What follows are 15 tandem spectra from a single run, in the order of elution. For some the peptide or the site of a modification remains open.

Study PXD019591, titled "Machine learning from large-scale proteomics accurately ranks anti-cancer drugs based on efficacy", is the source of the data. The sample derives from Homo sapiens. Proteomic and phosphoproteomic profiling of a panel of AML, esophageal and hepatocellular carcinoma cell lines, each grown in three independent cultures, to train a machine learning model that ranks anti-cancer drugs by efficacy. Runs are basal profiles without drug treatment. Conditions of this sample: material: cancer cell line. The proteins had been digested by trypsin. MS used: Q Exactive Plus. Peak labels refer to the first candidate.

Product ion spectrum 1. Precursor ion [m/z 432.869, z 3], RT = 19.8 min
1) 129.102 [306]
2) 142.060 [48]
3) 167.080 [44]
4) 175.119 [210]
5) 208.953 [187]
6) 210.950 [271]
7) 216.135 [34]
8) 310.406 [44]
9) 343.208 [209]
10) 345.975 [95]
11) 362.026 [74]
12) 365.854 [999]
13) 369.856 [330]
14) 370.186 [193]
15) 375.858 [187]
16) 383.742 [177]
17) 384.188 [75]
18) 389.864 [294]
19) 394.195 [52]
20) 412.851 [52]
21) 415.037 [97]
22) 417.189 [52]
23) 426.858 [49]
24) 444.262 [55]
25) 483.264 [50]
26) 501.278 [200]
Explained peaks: y(1) = 175.119, y(3) = 343.208, y(4) = 444.262, y(5) = 501.278, y(5)-18 = 483.264, parent-18^3+ = 426.858
Suggested sequence: SQSKS[+79.9663]PTGTPAR (prob. 60%); or SQS[+79.9663]KSPTGTPAR (prob. 10%); or S[+79.9663]QSKSPTGTPAR (prob. 10%)
Source protein: Transformer-2 protein homolog alpha (TRA2A, Q13595)

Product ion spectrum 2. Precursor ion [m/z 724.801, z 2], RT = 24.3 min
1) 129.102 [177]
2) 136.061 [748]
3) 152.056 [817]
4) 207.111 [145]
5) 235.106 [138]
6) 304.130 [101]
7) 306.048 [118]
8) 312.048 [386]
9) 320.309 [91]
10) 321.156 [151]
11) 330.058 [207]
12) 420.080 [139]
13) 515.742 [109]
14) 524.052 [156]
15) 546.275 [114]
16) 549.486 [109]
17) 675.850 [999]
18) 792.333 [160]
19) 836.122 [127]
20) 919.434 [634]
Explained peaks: y(9) = 919.434, b(2) = 235.106, y(1)-18 = 129.102, y(10)-17^2+ = 515.742, b(3)-98 = 304.130, a(2) = 207.111
Suggested sequence: SFS[+79.9663]QPEAGGSHHK (prob. 70%); or S[+79.9663]FSQPEAGGSHHK (prob. 15%)
Source protein: Heterogeneous nuclear ribonucleoprotein L-like (HNRNPLL, Q8WVV9)

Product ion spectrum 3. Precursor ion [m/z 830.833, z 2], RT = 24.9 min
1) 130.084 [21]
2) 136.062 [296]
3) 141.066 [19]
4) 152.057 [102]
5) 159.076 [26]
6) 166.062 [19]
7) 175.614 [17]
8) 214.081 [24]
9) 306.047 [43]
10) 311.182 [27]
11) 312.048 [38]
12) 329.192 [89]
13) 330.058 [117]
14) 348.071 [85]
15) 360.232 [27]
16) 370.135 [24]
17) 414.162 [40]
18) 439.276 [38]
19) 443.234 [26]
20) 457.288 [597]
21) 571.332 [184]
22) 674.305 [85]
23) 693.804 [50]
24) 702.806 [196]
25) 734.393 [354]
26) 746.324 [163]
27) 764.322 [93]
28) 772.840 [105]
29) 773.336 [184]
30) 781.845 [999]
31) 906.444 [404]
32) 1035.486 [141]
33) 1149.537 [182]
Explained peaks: y(3) = 360.232, y(4) = 457.288, y(5) = 571.332, y(6) = 734.393, y(8) = 906.444, y(9) = 1035.486, y(10) = 1149.537, b(2) = 159.076, y(1)-17 = 130.084, y(4)-18 = 439.276, y(12)-98^2+ = 674.305, y(13)-98^2+ = 702.806, y(14)-98^2+ = 746.324, b(2)-18 = 141.066, b(5)-98 = 414.162, parent-98^2+ = 781.845, int. PGR = 311.182
Suggested sequence: ASGS[+79.9663]ENEGDYNPGRK (prob. 99%)
Source protein: DNA topoisomerase 2-beta (TOP2B, Q02880)

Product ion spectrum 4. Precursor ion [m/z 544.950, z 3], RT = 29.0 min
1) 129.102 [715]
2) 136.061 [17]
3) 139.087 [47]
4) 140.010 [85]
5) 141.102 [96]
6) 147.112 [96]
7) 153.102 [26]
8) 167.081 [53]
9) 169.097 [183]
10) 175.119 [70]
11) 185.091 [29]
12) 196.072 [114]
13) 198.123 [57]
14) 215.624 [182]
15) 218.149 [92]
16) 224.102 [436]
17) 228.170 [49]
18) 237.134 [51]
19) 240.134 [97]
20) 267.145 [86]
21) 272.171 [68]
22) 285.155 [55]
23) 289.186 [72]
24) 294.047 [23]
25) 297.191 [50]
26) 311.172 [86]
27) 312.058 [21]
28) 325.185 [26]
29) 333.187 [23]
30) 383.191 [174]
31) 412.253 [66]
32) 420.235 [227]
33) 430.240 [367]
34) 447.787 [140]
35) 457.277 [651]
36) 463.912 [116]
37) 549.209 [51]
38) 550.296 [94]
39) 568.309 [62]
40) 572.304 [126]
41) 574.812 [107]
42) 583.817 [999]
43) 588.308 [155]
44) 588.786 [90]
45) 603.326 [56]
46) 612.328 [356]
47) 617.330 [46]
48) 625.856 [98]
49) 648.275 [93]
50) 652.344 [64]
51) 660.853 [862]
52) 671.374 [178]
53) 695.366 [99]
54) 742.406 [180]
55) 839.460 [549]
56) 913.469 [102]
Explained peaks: y(1) = 147.112, y(2) = 218.149, y(3) = 289.186, y(5) = 457.277, y(6) = 572.304, y(7) = 671.374, y(8) = 742.406, y(9) = 839.460, y(9)^2+ = 420.235, y(13)^2+ = 625.856, b(11)^2+ = 588.786, y(1)-18 = 129.102, b(2)-18 = 198.123, b(3)-98 = 285.155, b(5)-18 = 549.209, b(6)-98 = 568.309, b(6)-18 = 648.275, int. PAA = 240.134, int. KPA = 297.191, int. PAAA = 311.172, int. PAVD = 383.191, int. PSVK = 412.253
Suggested sequence: KSS[+79.9663]PSVKPAVDPAAAK (prob. 55%); or KS[+79.9663]SPSVKPAVDPAAAK (prob. 45%)
Source protein: Anamorsin (CIAPIN1, Q6FI81)

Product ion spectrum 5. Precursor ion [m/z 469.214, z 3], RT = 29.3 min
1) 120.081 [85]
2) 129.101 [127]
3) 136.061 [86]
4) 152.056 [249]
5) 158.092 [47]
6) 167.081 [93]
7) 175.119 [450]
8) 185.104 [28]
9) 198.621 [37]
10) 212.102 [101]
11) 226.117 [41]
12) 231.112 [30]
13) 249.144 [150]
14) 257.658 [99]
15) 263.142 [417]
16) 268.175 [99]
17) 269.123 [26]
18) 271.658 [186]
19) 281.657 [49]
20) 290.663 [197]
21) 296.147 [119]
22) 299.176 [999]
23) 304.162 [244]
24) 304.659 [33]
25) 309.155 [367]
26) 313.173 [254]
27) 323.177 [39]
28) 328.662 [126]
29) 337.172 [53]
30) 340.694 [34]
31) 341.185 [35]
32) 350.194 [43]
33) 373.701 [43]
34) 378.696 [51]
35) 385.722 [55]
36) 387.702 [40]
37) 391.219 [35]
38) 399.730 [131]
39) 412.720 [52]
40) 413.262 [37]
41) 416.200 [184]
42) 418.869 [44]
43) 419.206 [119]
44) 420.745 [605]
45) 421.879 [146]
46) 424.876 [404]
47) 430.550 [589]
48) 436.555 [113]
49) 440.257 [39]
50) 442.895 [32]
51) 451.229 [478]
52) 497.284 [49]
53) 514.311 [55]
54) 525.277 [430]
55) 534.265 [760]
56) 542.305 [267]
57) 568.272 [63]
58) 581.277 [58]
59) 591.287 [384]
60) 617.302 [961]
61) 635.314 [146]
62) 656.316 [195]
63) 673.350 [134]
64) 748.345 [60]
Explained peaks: y(1) = 175.119, y(2) = 304.162, y(3) = 451.229, y(3)^2+ = 226.117, b(3) = 413.262, b(4) = 542.305, b(4)^2+ = 271.658, b(5) = 673.350, b(5)^2+ = 337.172, b(6)^2+ = 387.702, y(1)-17 = 158.092, y(4)-98 = 534.265, y(5)-98 = 635.314, b(2)-17 = 268.175, b(3)-17^2+ = 198.621, b(4)-17 = 525.277, b(4)-17^2+ = 263.142, b(5)-17 = 656.316, b(5)-17^2+ = 328.662, b(6)-18^2+ = 378.696, a(4) = 514.311, parent-98^3+ = 436.555, imm F = 120.081
Suggested sequence: KRQEMTT[+79.9663]FER (prob. 90%); or KRQEMT[+79.9663]TFER (prob. 5%)
Source protein: Germinal center-associated signaling and motility-like protein (GCSAML, Q5JQS6)

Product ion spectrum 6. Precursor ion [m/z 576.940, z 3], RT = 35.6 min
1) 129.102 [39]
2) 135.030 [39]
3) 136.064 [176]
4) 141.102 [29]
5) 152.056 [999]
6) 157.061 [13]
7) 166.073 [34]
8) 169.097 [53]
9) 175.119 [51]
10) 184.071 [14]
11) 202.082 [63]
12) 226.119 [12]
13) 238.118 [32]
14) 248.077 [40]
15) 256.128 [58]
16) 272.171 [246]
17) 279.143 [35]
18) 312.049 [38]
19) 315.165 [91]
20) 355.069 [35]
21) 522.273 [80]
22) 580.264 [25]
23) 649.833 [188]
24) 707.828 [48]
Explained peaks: y(1) = 175.119, y(2) = 272.171, y(10)^2+ = 580.264, y(13)^2+ = 707.828, b(2) = 202.082, b(3) = 315.165, b(2)-18 = 184.071, int. PAS-18 = 238.118, int. PAS = 256.128
Suggested sequence: NSLPASPAHQLSSS[+79.9663]PR (prob. 60%); or NSLPASPAHQLS[+79.9663]SSPR (prob. 15%); or NSLPASPAHQLSS[+79.9663]SPR (prob. 10%)
Source protein: Histone-lysine N-methyltransferase, H3 lysine-79 specific (DOT1L, Q8TEK3)

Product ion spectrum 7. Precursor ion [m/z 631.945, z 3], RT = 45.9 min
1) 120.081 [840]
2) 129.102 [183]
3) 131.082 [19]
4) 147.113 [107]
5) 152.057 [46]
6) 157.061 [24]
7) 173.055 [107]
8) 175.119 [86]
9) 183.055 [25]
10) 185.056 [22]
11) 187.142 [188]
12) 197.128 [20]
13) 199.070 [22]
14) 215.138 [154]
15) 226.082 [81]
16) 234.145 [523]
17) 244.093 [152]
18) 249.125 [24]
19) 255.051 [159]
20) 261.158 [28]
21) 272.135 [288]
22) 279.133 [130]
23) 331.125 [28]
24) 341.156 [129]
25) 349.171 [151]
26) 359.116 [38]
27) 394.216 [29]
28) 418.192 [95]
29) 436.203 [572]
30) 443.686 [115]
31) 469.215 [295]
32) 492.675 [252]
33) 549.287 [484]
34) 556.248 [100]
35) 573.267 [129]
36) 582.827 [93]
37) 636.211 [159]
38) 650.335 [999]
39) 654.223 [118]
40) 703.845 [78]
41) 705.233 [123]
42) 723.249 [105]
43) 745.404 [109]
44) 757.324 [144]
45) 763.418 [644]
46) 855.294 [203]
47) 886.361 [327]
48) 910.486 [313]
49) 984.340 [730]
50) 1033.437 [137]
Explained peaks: y(1) = 147.113, y(2) = 234.145, y(3) = 349.171, y(4) = 436.203, y(5) = 549.287, y(6) = 650.335, y(7) = 763.418, y(8) = 910.486, b(2) = 272.135, b(5) = 654.223, b(7) = 855.294, b(8) = 984.340, b(8)^2+ = 492.675, y(1)-18 = 129.102, y(4)-18 = 418.192, y(7)-18 = 745.404, b(3)-98 = 341.156, b(4)-98 = 469.215, b(5)-98 = 556.248, b(5)-18 = 636.211, b(6)-18 = 723.249, b(7)-98 = 757.324, b(8)-98 = 886.361, b(8)-98^2+ = 443.686, b(9)-98 = 1033.437, int. LT-28 = 187.142, int. LT-18 = 197.128, int. LT = 215.138, int. NE-18 = 226.082, int. NE = 244.093, int. FL = 261.158, int. SNE = 331.125, imm F = 120.081
Suggested sequence: RDS[+79.9663]QSSNEFLTISDSK (prob. 99%)
Source protein: BMP-2-inducible protein kinase (BMP2K, Q9NSY1)

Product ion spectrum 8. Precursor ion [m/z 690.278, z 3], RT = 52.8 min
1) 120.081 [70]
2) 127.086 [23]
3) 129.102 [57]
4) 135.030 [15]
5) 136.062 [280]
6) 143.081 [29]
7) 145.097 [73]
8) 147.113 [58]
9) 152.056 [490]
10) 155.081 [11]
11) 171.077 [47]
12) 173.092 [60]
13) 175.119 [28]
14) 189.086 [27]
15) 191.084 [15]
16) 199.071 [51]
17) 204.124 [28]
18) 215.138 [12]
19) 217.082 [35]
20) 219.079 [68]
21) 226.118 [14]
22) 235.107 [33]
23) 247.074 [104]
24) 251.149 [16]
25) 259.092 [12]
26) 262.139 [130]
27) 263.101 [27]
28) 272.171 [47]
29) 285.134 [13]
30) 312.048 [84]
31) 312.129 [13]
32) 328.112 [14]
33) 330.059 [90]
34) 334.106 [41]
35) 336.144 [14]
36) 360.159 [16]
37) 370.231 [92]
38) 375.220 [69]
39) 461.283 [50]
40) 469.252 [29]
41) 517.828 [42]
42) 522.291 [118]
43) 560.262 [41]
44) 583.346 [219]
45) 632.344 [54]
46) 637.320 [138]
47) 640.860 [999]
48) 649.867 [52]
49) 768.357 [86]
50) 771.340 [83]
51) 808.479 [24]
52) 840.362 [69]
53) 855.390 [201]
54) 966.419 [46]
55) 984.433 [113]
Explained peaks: y(1) = 147.113, y(2) = 262.139, y(3) = 375.220, y(4) = 522.291, y(5) = 637.320, y(6) = 768.357, y(7) = 855.390, y(8) = 984.433, b(2) = 173.092, y(1)-18 = 129.102, y(8)-18 = 966.419, b(2)-18 = 155.081, b(8)-98 = 771.340, a(2) = 145.097, int. SSH = 312.129, int. SMD = 334.106, imm F = 120.081
Suggested sequence: ATSSHFS[+79.9663]ASEESMDFLDK (prob. 45%); or ATSS[+79.9663]HFSASEESMDFLDK (prob. 20%); or ATS[+79.9663]SHFSASEESMDFLDK (prob. 20%); or ATSSHFSAS[+79.9663]EESMDFLDK (prob. 10%)
Source protein: MYND-type zinc finger-containing chromatin reader ZMYND8 (ZMYND8, Q9ULU4)

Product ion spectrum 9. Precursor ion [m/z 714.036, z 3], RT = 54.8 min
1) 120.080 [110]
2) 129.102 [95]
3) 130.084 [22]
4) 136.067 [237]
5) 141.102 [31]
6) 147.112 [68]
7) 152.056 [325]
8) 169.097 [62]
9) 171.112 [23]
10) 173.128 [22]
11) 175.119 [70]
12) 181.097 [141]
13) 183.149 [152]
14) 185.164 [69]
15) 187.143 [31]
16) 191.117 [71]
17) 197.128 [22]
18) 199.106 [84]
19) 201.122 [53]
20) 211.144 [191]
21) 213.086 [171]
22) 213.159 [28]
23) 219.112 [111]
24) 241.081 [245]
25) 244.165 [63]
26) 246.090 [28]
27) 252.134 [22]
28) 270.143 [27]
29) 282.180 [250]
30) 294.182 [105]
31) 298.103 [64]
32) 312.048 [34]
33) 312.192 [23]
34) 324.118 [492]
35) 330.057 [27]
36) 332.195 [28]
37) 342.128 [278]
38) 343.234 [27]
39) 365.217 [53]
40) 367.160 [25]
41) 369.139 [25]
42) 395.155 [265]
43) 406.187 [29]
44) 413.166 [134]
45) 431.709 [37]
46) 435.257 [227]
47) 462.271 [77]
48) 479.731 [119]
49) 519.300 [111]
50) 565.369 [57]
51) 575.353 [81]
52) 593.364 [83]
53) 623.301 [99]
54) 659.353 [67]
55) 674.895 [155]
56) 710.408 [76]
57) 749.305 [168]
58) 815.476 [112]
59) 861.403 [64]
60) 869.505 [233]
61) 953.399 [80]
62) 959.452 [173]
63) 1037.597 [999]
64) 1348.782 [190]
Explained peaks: y(1) = 147.112, y(3) = 343.234, y(8) = 869.505, y(8)^2+ = 435.257, y(10) = 1037.597, y(10)^2+ = 519.300, y(13) = 1348.782, y(13)^2+ = 674.895, y(14)^2+ = 710.408, y(16)^2+ = 815.476, y(1)-18 = 129.102, y(1)-17 = 130.084, b(2)-98 = 241.081, b(3)-98 = 342.128, b(4)-98 = 413.166, b(6)-98 = 623.301, int. TAP-18 = 252.134, int. TAP = 270.143, int. APL = 282.180, int. PTI-18 = 294.182, int. PTI = 312.192, int. PLAPTI = 593.364
Suggested sequence: [+42.0106]-S[+79.9663]ETAPLAPTIPAPAEKTPVK (prob. 60%); or [+42.0106]-SET[+79.9663]APLAPTIPAPAEKTPVK (prob. 30%)
Source protein: Histone H1.3 (H1-3, P16402)

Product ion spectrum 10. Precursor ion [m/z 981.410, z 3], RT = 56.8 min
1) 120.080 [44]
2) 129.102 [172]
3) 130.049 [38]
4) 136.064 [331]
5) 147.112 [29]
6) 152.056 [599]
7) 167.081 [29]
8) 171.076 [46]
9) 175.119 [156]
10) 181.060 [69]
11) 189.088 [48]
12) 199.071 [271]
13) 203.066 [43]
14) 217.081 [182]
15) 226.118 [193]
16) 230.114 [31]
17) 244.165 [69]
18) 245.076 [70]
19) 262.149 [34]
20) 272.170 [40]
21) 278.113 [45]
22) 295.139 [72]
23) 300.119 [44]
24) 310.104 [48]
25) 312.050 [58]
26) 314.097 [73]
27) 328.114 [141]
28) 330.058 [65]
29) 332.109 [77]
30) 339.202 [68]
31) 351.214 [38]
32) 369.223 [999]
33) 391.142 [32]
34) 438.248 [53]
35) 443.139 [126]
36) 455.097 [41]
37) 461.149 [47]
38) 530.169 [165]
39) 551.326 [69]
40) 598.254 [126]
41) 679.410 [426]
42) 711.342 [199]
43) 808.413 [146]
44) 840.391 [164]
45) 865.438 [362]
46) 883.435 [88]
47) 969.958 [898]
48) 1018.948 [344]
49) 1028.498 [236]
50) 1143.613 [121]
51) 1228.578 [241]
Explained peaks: y(1) = 175.119, y(2) = 272.170, y(3) = 369.223, y(17)^2+ = 1018.948, b(2) = 217.081, b(4) = 461.149, y(3)-18 = 351.214, y(4)-98 = 438.248, y(5)-98 = 551.326, y(7)-98 = 808.413, y(8)-98 = 865.438, y(9)-98 = 1028.498, y(11)-98 = 1228.578, y(17)-98^2+ = 969.958, b(2)-18 = 199.071, b(3)-18 = 328.114, b(4)-18 = 443.139, b(5)-18 = 530.169, a(2) = 189.088, int. DS = 203.066, int. QP = 226.118, int. TQ = 230.114, int. ED = 245.076, int. SED-18 = 314.097, int. SED = 332.109, int. PFDTHL = 711.342, imm F = 120.080
Suggested sequence: ESEDSETQPFDTHLEAYGPC[+57.0215]LS[+79.9663]PPR (prob. 99%)
Source protein: Mediator of DNA damage checkpoint protein 1 (MDC1, Q14676)

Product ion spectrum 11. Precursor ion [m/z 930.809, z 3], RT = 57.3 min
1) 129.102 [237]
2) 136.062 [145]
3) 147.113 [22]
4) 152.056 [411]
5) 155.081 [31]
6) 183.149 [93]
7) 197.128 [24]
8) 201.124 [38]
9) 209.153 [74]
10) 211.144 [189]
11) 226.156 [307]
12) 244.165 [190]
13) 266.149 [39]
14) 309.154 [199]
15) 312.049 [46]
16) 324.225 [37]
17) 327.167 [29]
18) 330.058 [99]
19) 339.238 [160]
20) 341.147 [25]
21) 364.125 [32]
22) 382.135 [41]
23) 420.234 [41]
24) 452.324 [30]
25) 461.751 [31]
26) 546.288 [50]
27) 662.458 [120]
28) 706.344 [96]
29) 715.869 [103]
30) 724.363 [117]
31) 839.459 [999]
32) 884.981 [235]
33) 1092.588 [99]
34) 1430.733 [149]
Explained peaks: y(1) = 147.113, y(2) = 244.165, y(5) = 546.288, y(8) = 839.459, y(8)^2+ = 420.234, y(13) = 1430.733, y(13)^2+ = 715.869, y(16)^2+ = 884.981, y(20)^2+ = 1092.588, b(2) = 201.124, b(3) = 382.135, y(1)-18 = 129.102, y(2)-18 = 226.156, y(9)-98^2+ = 461.751, b(3)-18 = 364.125, b(7)-98 = 724.363, int. PI-28 = 183.149, int. VP = 197.128, int. PI = 211.144, int. PQT-18 = 309.154, int. PLI = 324.225, int. PQT = 327.167, int. PIK = 339.238, int. IKPL = 452.324, int. PIKPLI = 662.458
Suggested sequence: IST[+79.9663]PQTNTVPIKPLIST[+79.9663]PPVSSQPK (prob. 65%); or IST[+79.9663]PQTNTVPIKPLIS[+79.9663]TPPVSSQPK (prob. 15%); or IS[+79.9663]TPQTNTVPIKPLIST[+79.9663]PPVSSQPK (prob. 5%)
Source protein: WW domain-containing adapter protein with coiled-coil (WAC, Q9BTA9)

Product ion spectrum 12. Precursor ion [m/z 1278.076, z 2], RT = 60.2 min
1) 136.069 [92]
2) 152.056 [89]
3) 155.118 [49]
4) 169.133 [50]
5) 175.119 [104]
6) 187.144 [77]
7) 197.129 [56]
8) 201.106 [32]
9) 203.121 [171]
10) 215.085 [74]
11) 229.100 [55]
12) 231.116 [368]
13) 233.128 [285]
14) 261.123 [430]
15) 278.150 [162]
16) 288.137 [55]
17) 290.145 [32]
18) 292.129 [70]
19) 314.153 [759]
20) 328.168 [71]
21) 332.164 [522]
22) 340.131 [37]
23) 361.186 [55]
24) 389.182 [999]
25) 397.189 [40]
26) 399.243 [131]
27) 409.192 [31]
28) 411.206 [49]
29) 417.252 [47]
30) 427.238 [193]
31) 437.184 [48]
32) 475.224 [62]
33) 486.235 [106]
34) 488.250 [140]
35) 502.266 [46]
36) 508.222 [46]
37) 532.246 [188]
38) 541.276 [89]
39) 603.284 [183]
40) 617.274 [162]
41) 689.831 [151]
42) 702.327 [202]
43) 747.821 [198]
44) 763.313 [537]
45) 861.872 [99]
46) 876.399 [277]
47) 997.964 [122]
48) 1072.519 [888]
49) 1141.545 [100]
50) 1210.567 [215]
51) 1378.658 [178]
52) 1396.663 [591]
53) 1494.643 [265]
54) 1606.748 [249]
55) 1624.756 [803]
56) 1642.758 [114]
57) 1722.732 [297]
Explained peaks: y(1) = 175.119, y(2) = 290.145, y(4) = 475.224, y(5) = 532.246, y(6) = 603.284, y(7) = 763.313, y(8) = 876.399, y(10) = 1072.519, y(14) = 1494.643, y(14)^2+ = 747.821, y(16) = 1722.732, y(16)^2+ = 861.872, b(2) = 231.116, b(3) = 332.164, y(14)-98 = 1396.663, y(16)-98 = 1624.756, b(3)-18 = 314.153, b(4)-18 = 427.238, b(10)-17 = 1141.545, a(2) = 203.121, int. PV-28 = 169.133, int. PV = 197.129, int. PM-28 = 201.106, int. PM = 229.100, int. PY-28 = 233.128, int. PY = 261.123, int. YQ = 292.129, int. PYQ = 389.182, int. PMPA = 397.189, int. PYQP = 486.235, int. IPYQ = 502.266, int. PVIC[+57.0215]A = 541.276, int. PYQPM = 617.274
Suggested sequence: VMTIPYQPMPASS[+79.9663]PVIC[+57.0215]AGGQDR (prob. 95%)
Source protein: Poly(rC)-binding protein 1 (PCBP1, Q15365)

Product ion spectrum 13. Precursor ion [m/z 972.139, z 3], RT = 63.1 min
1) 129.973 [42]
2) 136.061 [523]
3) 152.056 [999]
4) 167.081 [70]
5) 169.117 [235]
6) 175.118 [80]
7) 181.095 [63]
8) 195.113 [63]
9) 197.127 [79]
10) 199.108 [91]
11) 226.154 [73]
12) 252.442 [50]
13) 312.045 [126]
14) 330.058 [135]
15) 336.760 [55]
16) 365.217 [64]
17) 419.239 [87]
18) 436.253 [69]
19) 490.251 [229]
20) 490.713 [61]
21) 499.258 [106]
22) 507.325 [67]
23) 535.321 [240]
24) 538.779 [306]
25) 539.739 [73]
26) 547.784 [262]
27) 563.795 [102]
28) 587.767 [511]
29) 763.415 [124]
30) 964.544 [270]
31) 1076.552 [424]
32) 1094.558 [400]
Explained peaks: y(1) = 175.118, y(3) = 419.239, y(8)^2+ = 490.713, y(10)^2+ = 587.767, b(2) = 197.127, b(5) = 535.321, b(7) = 763.415, y(9)-98^2+ = 490.251, y(10)-98 = 1076.552, y(10)-98^2+ = 538.779, a(5) = 507.325, int. PAPV = 365.217, int. PPLQ = 436.253
Suggested sequence: VPPLQPMGPTC[+57.0215]PTPAPVPPPEAPS[+79.9663]PFR (prob. 90%)
Source protein: Proline-, glutamic acid- and leucine-rich protein 1 (PELP1, Q8IZL8)

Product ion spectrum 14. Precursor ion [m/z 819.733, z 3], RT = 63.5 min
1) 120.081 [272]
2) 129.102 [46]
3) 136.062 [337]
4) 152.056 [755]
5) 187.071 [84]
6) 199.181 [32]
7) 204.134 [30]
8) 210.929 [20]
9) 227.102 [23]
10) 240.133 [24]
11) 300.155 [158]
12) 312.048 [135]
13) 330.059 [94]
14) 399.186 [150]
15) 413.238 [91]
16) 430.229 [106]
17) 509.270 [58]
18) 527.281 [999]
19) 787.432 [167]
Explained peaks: y(2) = 204.134, y(4) = 430.229, y(5) = 527.281, y(7) = 787.432, b(2) = 187.071, b(3) = 300.155, b(4) = 413.238, y(1)-18 = 129.102, y(5)-18 = 509.270, int. PE = 227.102, imm F = 120.081
Suggested sequence: GEILLEEEKS[+79.9663]TDFVFIPPEGK (prob. 55%); or GEILLEEEKST[+79.9663]DFVFIPPEGK (prob. 35%)
Source protein: Telomere-associated protein RIF1 (RIF1, Q5UIP0)

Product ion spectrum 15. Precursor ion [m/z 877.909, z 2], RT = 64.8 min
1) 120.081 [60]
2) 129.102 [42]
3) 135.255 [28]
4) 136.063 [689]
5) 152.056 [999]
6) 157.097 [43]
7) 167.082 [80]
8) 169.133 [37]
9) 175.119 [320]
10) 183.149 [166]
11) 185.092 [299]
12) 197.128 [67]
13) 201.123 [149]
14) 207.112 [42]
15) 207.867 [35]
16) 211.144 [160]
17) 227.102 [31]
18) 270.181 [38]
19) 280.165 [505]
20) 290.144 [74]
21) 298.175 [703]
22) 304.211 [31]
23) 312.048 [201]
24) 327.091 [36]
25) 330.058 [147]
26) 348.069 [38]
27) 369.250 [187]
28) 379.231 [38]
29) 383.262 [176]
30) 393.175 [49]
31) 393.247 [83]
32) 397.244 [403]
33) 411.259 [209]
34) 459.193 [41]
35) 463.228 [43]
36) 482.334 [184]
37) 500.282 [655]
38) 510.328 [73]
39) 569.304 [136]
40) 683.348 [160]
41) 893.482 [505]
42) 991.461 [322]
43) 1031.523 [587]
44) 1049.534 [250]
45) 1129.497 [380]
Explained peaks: y(1) = 175.119, y(2) = 290.144, y(4) = 500.282, y(8) = 991.461, b(2) = 211.144, b(3) = 298.175, b(4) = 411.259, b(5) = 510.328, y(5)-98 = 569.304, y(6)-98 = 683.348, y(8)-98 = 893.482, b(3)-18 = 280.165, b(4)-18 = 393.247, a(2) = 183.149, a(3) = 270.181, a(4) = 383.262, a(5) = 482.334, int. PS-28 = 157.097, int. PS-18 = 167.082, int. PS = 185.092, int. SI = 201.123, int. PSIV = 397.244
Suggested sequence: IPSIVS[+79.9663]SPLNS[+79.9663]PLDR (prob. 65%); or IPSIVSS[+79.9663]PLNS[+79.9663]PLDR (prob. 35%)
Source protein: Nuclear pore complex protein Nup153 (NUP153, P49790)